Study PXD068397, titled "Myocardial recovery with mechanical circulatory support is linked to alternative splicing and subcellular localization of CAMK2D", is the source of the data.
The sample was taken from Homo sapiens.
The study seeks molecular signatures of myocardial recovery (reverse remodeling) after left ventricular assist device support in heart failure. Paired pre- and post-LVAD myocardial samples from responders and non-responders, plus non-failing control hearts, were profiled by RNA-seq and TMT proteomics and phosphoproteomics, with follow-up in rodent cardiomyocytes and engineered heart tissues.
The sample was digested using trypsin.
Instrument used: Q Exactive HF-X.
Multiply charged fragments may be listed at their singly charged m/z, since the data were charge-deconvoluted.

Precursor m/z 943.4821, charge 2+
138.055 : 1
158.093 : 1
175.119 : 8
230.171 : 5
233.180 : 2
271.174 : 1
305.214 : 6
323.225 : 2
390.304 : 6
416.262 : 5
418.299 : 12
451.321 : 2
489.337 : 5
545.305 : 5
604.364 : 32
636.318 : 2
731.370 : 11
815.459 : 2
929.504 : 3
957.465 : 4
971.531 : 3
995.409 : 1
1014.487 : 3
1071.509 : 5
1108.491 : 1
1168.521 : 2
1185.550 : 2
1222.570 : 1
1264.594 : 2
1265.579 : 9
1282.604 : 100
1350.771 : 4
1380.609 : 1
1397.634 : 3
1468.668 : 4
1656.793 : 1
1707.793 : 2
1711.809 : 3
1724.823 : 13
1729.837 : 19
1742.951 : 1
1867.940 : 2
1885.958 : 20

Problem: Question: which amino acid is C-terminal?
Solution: R = arginine.

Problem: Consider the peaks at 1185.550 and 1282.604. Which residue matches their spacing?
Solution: The spacing comes out at 97.054. That corresponds to proline (P), residue mass 97.053.

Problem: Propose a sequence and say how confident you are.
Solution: [TMTpro]-LADPNGGPEGEEQIR
Posterior probability: 99%

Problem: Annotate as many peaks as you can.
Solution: 1282.60: y12; 604.36: b3; 1885.96: p; 418.30: b1; 731.37: y6; 1265.58: y12-NH3; 175.12: y1; 305.21: intact tag; 390.30: a1; 545.31: y4; 489.34: b2; 1071.51: y10; 416.26: y3; 1468.67: y14; 957.47: y8; 1014.49: y9; 1397.63: y13; 929.50: b7; 1264.59: y12-H2O; 1168.52: y11-NH3; 1185.55: y11; 815.46: b5; 1380.61: y13-NH3; 271.17: y2-NH3; 158.09: y1-NH3

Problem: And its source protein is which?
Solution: Vinculin (VCL, P18206), residues 395 to 409.

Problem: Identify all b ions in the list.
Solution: b1, b2, b3, b5 and b7.